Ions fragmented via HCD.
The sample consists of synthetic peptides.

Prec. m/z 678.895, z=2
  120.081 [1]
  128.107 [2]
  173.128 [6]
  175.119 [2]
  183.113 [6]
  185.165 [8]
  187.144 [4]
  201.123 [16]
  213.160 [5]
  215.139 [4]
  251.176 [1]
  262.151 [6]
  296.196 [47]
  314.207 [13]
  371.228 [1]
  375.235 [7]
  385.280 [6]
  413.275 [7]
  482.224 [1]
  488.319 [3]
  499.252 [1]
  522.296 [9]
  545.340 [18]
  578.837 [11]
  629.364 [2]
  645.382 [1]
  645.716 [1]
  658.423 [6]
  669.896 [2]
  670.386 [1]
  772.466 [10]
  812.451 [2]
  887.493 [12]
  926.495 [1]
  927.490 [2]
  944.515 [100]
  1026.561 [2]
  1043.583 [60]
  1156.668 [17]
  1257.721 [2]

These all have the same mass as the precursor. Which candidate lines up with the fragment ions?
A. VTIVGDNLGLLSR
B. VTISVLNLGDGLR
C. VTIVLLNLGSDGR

Choice A (VTIVGDNLGLLSR). Matches among the b and y ions: 19 for A, 9 for B and 11 for C.

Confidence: very high
Identified fragments:
m/z 944.515: y9
m/z 1043.583: y10
m/z 296.196: b3-18
m/z 545.340: y5
m/z 1156.668: y11
m/z 201.123: b2
m/z 314.207: b3
m/z 887.493: y8
m/z 578.837: y11^2+
m/z 772.466: y7
m/z 522.296: y10^2+
m/z 185.165: int(IV-28)
m/z 413.275: b4
m/z 375.235: y3
m/z 173.128: a2
m/z 262.151: y2
m/z 658.423: y6
m/z 385.280: a4
m/z 183.113: b2-18
m/z 213.160: int(IV)
m/z 187.144: int(TI-28)
m/z 215.139: int(TI)
m/z 488.319: y4
m/z 1257.721: y12
m/z 669.896: p-18^2+
m/z 175.119: y1
m/z 812.451: b8
m/z 927.490: y9-17
m/z 1026.561: y10-17
m/z 629.364: y12^2+
m/z 926.495: y9-18
m/z 670.386: p-17^2+
m/z 371.228: int(TIVG)